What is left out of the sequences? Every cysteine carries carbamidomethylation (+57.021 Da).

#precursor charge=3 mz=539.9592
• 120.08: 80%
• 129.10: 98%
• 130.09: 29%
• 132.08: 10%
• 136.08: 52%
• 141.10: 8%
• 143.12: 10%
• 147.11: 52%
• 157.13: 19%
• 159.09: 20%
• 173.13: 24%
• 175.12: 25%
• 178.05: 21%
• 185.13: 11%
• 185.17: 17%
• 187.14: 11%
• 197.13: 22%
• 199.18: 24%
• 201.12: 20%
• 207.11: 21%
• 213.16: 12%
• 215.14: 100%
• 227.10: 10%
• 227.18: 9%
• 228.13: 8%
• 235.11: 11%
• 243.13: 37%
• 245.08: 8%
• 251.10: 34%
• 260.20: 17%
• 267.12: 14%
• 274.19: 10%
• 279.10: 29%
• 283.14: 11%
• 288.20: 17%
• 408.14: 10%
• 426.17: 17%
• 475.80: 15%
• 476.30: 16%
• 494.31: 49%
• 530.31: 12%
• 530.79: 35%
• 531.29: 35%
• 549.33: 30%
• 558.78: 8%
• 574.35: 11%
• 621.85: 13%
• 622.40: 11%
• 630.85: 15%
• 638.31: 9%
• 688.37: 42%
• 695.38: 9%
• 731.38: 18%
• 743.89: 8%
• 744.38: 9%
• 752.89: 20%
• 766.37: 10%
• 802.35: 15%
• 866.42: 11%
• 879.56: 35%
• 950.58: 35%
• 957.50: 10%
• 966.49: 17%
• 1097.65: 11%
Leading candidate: LEDYFAGSLKPHIK
Reliability: 0.99
Explained intensity: 64%
Bonds covered: 10 of 13
Source protein: Protein disulfide-isomerase (NEMVEDRAFT_v1g218982, A7SXD7)
Location: 338-351
Protein's organism: Nematostella vectensis
Termini: one end was not made by the enzyme
Residues whose order the peaks leave open: G7-L9, P11-H12
Annotation: 147.11 -> y1; 260.20 -> y2; 494.31 -> y4; 622.40 -> y5; 879.56 -> y8; 950.58 -> y9; 475.80 -> y9++; 1097.65 -> y10; 549.33 -> y10++; 630.85 -> y11++; 688.37 -> y12++; 752.89 -> y13++; 243.13 -> b2; 129.10 -> y1-H2O; 130.09 -> y1-NH3; 476.30 -> y4-H2O; 621.85 -> y11-H2O++; 743.89 -> y13-H2O++; 744.38 -> y13-NH3++; 215.14 -> a2; 173.13 -> int SL-CO; 201.12 -> int SL; 245.08 -> int ED; 251.10 -> int DY-CO; 279.10 -> int DY; 408.14 -> int EDY; 426.17 -> int DYF; 120.08 -> immonium F; 136.08 -> immonium Y

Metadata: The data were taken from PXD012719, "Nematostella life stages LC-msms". The sample was sourced from Nematostella vectensis. enzyme=trypsin. Which instrument and fragmentation? Q Exactive and HCD.